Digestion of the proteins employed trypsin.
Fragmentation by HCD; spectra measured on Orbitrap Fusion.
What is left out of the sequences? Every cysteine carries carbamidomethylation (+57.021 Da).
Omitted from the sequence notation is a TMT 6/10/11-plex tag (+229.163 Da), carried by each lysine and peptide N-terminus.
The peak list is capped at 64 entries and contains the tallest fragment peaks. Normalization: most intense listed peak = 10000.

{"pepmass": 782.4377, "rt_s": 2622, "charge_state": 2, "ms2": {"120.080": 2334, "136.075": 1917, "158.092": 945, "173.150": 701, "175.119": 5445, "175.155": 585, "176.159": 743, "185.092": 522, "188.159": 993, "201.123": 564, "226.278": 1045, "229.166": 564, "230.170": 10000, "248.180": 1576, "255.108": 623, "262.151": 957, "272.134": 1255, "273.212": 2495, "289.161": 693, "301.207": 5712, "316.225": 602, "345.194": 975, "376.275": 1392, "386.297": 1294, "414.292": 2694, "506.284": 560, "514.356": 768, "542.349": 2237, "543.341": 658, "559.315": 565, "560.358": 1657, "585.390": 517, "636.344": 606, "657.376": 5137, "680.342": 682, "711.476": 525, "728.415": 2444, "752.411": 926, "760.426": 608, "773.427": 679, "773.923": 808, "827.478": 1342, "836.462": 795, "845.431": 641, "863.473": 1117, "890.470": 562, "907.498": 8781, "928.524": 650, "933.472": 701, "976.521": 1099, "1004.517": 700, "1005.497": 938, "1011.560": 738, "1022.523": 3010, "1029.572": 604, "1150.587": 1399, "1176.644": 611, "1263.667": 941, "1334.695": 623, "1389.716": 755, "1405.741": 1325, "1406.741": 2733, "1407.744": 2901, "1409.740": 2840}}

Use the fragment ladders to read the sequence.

Neutral mass 1562.861 Da (precursor m/z 782.4377, 2+).

Stepping through the y ions from the C-terminus, beginning from water plus a proton (19.018):
y1 175.119: +156.101 = R
y2 289.161: +114.042 = N
y(n) 636.344: +347.183 = an unassigned stretch
y(n) 836.462: +200.118 = a gap consistent with L/I + S, or T + V
y(n) 907.498: +71.036 = A
y(n) 1022.523: +115.025 = perhaps D
y(n) 1150.587: +128.064 = Q
y(n) 1263.667: +113.080 = L/I
From the final y ion to the whole peptide (MH+): 300.20 = A with the terminal +229.16

b fragments, read from the N-terminus, starting with one proton (1.007):
b1 301.207: +300.200 = A with the terminal +229.16
b2 414.292: +113.085 = L/I
b3 542.349: +128.057 = Q
b4 657.376: +115.027 = perhaps D
b5 728.415: +71.039 = A
b6 827.478: +99.063 = V
b7 928.524: +101.046 = T
b8 1029.572: +101.048 = T
b9 1176.644: +147.072 = F
Delta (MH+ - H2O - last b): 369.21 = an unassigned stretch

b 1176.644 plus y 289.161 differs from the neutral mass plus two protons by 99.07 = V

What the steps support is ALQ{115.027}AVTTFVNR; they leave the rest open. I and L are not distinguished.

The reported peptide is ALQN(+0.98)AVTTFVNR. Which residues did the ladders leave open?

115.027 = N(+0.98) (calculated 115.027)
Total: 1562.862 Da calculated, 1562.861 Da from the precursor.

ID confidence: secure
Peak labels:
  120.080 F immonium
  158.092 y1-17
  175.119 y1
  201.123 internal VT
  230.170 whole tag
  272.134 y2-17
  273.212 a1
  289.161 y2
  301.207 b1
  386.297 a2
  414.292 b2
  514.356 a3
  542.349 b3
  636.344 y5
  657.376 b4
  728.415 b5
  773.427 parent-18^2
  773.923 parent-17^2
  827.478 b6
  836.462 y7
  890.470 y8-17
  907.498 y8
  928.524 b7
  1004.517 y9-18
  1005.497 y9-17
  1011.560 b8-18
  1022.523 y9
  1029.572 b8
  1150.587 y10
  1176.644 b9
  1263.667 y11